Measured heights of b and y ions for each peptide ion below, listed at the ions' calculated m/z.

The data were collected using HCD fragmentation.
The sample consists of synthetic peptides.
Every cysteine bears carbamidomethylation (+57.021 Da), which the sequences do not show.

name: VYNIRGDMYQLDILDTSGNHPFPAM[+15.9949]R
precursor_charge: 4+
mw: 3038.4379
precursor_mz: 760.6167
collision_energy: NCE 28
m/e       Int.      Ion
175.119   0.072     y1
263.139   0.100     b2
490.244   0.091     y4
521.748   0.094     y9²⁺
565.264   0.213     y10²⁺
615.788   0.266     y11²⁺
620.793   0.246     b10²⁺
637.313   0.056     y5
646.367   0.070     b5
673.301   0.675     y12²⁺
677.335   0.147     b11²⁺
729.843   1.000     y13²⁺
734.365   0.289     y6
734.848   0.277     b12²⁺
786.385   0.449     y14²⁺
791.390   0.131     b13²⁺
818.416   0.088     b7
843.899   0.907     y15²⁺
900.441   0.549     y16²⁺
905.446   0.105     b15²⁺
926.443   0.165     y24³⁺
949.456   0.278     b8
964.470   0.134     y17²⁺
1027.996  0.111     b18²⁺
1112.519  0.324     b9
1240.578  0.218     b10
1468.689  0.077     b12

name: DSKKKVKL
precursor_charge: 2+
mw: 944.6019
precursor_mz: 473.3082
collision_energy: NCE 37
m/e       Int.      Ion
132.102   0.409     y1
260.197   1.000     y2
407.761   0.373     b7²⁺
415.795   0.446     y7²⁺
615.455   0.694     y5
686.420   0.415     b6

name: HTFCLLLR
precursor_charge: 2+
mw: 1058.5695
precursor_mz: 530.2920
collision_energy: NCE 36
m/e       Int.      Ion
175.119   0.419     y1
239.114   0.521     b2
273.610   0.003     b4²⁺
288.203   0.079     y2
337.705   0.003     y5²⁺
386.182   0.014     b3
401.287   0.080     y3
514.371   0.123     y4
546.213   0.030     b4
659.297   0.045     b5
674.402   0.320     y5
772.381   0.030     b6
821.470   0.977     y6
885.465   0.006     b7
922.518   1.000     y7

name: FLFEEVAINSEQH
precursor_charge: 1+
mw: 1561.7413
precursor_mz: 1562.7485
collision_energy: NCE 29
m/e       Int.      Ion
156.077   0.124     y1
261.160   0.084     b2
284.135   0.131     y2
500.210   0.293     y4
537.271   0.051     b4
614.253   1.000     y5
666.313   0.236     b5
727.337   0.584     y6
765.382   0.313     b6
798.374   0.649     y7
836.419   0.637     b7
897.442   0.218     y8
949.503   0.292     b8
1026.485  0.125     y9
1063.546  0.090     b9
1150.578  0.089     b10
1155.528  0.088     y10
1302.596  0.117     y11
1407.679  0.088     b12

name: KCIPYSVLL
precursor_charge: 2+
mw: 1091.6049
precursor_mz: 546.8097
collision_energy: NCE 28
m/e       Int.      Ion
132.102   0.157     y1
245.186   0.497     y2
289.133   0.013     b2
331.670   0.005     b5²⁺
344.254   0.009     y3
375.186   0.048     b6²⁺
402.217   0.172     b3
424.720   0.052     b7²⁺
431.286   0.006     y4
481.262   0.027     b8²⁺
499.270   0.013     b4
594.350   0.003     y5
662.333   0.046     b5
691.403   0.080     y6
749.365   0.263     b6
804.487   0.003     y7
848.433   1.000     b7
961.518   0.174     b8

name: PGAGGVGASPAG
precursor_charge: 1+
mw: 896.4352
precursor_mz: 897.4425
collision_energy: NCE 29
m/e       Int.      Ion
155.081   0.018     b2
226.119   0.065     b3
244.129   0.208     y3
283.140   0.094     b4
331.161   0.098     y4
340.162   0.188     b5
402.198   0.009     y5
439.230   0.557     b6
459.220   0.033     y6
496.251   0.132     b7
558.288   0.078     y7
567.289   0.490     b8
615.310   0.040     y8
654.321   1.000     b9
672.331   0.052     y9
743.368   0.023     y10
751.373   0.048     b10
800.390   0.027     y11
822.410   0.143     b11

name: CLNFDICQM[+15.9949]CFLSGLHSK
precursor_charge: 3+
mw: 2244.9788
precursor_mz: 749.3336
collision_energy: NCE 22
m/e       Int.      Ion
147.113   0.027     y1
234.145   0.025     y2
274.122   0.174     b2
371.204   0.028     y3
388.165   0.119     b3
535.233   0.029     b4
541.309   0.040     y5
628.341   0.088     y6
650.260   0.026     b5
662.313   0.022     y11²⁺
741.425   0.100     y7
742.328   0.145     y12²⁺
763.344   0.069     b6
798.870   0.109     y13²⁺
856.384   0.241     y14²⁺
888.494   0.027     y8
923.375   0.027     b7
929.918   0.301     y15²⁺
986.939   1.000     y16²⁺
1043.481  0.033     y17²⁺
1048.524  0.070     y9

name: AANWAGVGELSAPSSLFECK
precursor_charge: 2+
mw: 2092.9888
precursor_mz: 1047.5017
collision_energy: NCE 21
m/e       Int.      Ion
147.113   0.050     y1
257.124   0.124     b3
307.143   0.172     y2
436.186   0.144     y3
443.204   0.190     b4
514.241   0.327     b5
571.262   0.095     b6
583.254   0.230     y4
670.331   0.339     b7
696.339   0.049     y5
727.352   0.091     b8
783.371   0.055     y6
826.403   0.022     y16²⁺
856.395   0.218     b9
870.403   0.042     y7
919.443   0.157     y17²⁺
967.455   1.000     y8
969.479   0.323     b10
976.465   0.066     y18²⁺
1038.492  0.681     y9
1056.511  0.170     b11
1125.525  0.492     y10
1127.548  0.301     b12
1238.609  0.267     y11
1311.633  0.017     b14
1367.651  0.096     y12
1424.673  0.628     y13
1511.749  0.029     b16
1523.741  0.074     y14
1580.762  0.318     y15
1651.800  0.121     y16
1658.817  0.022     b17

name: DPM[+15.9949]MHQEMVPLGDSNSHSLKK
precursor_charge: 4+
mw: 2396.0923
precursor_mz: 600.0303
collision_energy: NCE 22
m/e       Int.      Ion
147.113   0.018     y1
213.087   0.015     b2
428.230   0.408     y12³⁺
443.165   0.039     b7²⁺
450.749   0.019     y8²⁺
461.253   0.024     y13³⁺
508.685   0.228     b8²⁺
536.773   0.047     y10²⁺
558.220   0.210     b9²⁺
593.315   0.102     y11²⁺
628.222   0.013     b5
636.320   0.025     y17³⁺
641.841   1.000     y12²⁺
680.000   0.018     y18³⁺
691.375   0.068     y13²⁺
729.011   0.092     y19³⁺
751.003   0.011     b20³⁺
756.896   0.030     y14²⁺
761.362   0.015     y20³⁺
885.323   0.023     b7
1016.363  0.075     b8
1115.432  0.114     b9

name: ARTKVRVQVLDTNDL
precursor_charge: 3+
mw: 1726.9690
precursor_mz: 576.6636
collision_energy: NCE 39
m/e       Int.      Ion
132.102   0.550     y1
228.146   0.033     b2
247.129   0.205     y2
356.732   0.055     b6²⁺
406.267   0.036     b7²⁺
470.296   0.228     b8²⁺
519.830   0.223     b9²⁺
576.372   0.277     b10²⁺
633.886   1.000     b11²⁺
684.410   0.105     b12²⁺
741.431   0.214     b13²⁺
798.944   0.189     b14²⁺

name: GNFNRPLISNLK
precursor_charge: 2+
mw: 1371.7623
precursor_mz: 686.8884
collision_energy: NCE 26
m/e       Int.      Ion
147.113   0.536     y1
260.197   0.457     y2
374.240   0.228     y3
456.756   0.095     b8²⁺
461.272   0.712     y4
557.294   0.207     b10²⁺
574.356   0.066     y5
589.284   0.266     b5
601.356   0.139     y10²⁺
613.836   0.487     b11²⁺
784.493   0.361     y7
799.421   0.168     b7
912.505   1.000     b8
999.537   0.337     b9
1113.580  0.785     b10
1226.664  0.823     b11